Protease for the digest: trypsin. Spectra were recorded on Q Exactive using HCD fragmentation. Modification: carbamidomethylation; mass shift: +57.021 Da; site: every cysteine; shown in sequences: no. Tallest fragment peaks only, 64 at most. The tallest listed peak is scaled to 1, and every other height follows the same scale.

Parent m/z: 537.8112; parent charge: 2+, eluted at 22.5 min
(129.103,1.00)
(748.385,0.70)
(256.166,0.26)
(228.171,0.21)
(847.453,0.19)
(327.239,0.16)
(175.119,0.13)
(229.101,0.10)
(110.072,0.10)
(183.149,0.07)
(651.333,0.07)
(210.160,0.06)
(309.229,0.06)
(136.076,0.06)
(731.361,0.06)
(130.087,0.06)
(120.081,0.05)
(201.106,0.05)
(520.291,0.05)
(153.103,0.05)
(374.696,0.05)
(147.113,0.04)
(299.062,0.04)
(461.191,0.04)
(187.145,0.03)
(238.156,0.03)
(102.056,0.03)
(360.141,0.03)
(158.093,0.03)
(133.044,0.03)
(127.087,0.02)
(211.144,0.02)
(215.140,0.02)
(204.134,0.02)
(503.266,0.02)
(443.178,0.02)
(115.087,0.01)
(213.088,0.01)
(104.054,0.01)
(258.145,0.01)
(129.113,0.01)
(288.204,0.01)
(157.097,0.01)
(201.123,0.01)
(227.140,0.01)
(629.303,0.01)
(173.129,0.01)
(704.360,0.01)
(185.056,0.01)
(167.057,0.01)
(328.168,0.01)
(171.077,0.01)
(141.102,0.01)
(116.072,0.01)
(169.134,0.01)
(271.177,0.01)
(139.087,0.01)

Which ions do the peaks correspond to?
imm. M	104.054
imm. R	129.113
y1-NH3	158.093
y1	175.119
int(TL-CO)	187.145
int(PM-CO)	201.106
b4-NH3^2+	204.134
b2-H2O	210.160
b2-NH3	211.144
int(TL)	215.140
b2	228.171
int(PM)	229.101
y2-NH3	271.177
y2	288.204
b3-H2O	309.229
b3	327.239
int(VPM)	328.168
int(PMM)	360.141
y6^2+	374.696
int(PMMT)	461.191
y4-NH3	503.266
y4	520.291
y5	651.333
y6-NH3	731.361
y6	748.385
y7	847.453

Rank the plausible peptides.
VKVPMMTLR
Probability: 99%

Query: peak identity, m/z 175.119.
At m/z 175.119 the ion is y1, which denotes the last residue (R), charge 1+.

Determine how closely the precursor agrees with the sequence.
The error is -1.0 ppm relative to the theoretical m/z of 537.8117.

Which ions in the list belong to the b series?
b2 and b3.